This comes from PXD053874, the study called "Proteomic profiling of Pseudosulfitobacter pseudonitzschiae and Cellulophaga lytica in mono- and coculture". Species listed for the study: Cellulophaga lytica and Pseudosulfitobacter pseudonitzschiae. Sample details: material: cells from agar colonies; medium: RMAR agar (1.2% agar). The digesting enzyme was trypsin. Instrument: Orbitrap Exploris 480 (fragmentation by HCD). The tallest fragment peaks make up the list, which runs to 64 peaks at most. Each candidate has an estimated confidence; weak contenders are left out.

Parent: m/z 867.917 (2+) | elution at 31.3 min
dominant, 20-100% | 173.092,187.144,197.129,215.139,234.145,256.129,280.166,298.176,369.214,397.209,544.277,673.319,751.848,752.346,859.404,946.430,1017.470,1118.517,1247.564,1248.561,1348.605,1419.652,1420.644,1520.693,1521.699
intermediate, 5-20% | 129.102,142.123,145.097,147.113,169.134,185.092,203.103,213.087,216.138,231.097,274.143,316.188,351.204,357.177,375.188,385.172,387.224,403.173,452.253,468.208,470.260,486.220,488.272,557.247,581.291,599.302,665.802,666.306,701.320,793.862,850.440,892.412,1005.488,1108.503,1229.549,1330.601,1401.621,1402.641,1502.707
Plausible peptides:
#1 LTTATETASWEFYSK (confidence 0.99)
Modifications: none; Formula: C79H115N17O27; Monoisotopic mass: 1733.8148 Da; Source protein: Endothelin-converting enzyme 1 (Celly_1578, F0RA58); Location: 335-349; Organism: Cellulophaga lytica; Neutral mass: 1733.819 Da; Residues whose order the peaks leave open: L1-T2
Peaks accounted for:
m/z 129.102: y1-H2O
m/z 145.097: int(TA-CO)
m/z 147.113: y1
m/z 173.092: int(TA)
m/z 185.092: int(TT-H2O)
m/z 187.144: a2
m/z 197.129: b2-H2O
m/z 203.103: int(TT)
m/z 213.087: int(TE-H2O)
m/z 215.139: b2
m/z 231.097: int(TE)
m/z 234.145: y2
m/z 298.176: b3-H2O
m/z 316.188: b3
m/z 369.214: b4-H2O
m/z 375.188: int(TTAT)
m/z 387.224: b4
m/z 397.209: y3
m/z 470.260: b5-H2O
m/z 488.272: b5
m/z 544.277: y4
m/z 599.302: b6-H2O
m/z 665.802: y11-H2O^2
m/z 666.306: y11-H2O^2+i
m/z 673.319: y5
m/z 701.320: y12-H2O^2
m/z 751.848: y13-H2O^2
m/z 752.346: y13-H2O^2+i
m/z 859.404: y6
m/z 946.430: y7
m/z 1017.470: y8
m/z 1118.517: y9
m/z 1229.549: y10-H2O
m/z 1247.564: y10
m/z 1248.561: y10+i
m/z 1330.601: y11-H2O
m/z 1348.605: y11
m/z 1419.652: y12
m/z 1420.644: y12+i
m/z 1520.693: y13
m/z 1521.699: y13+i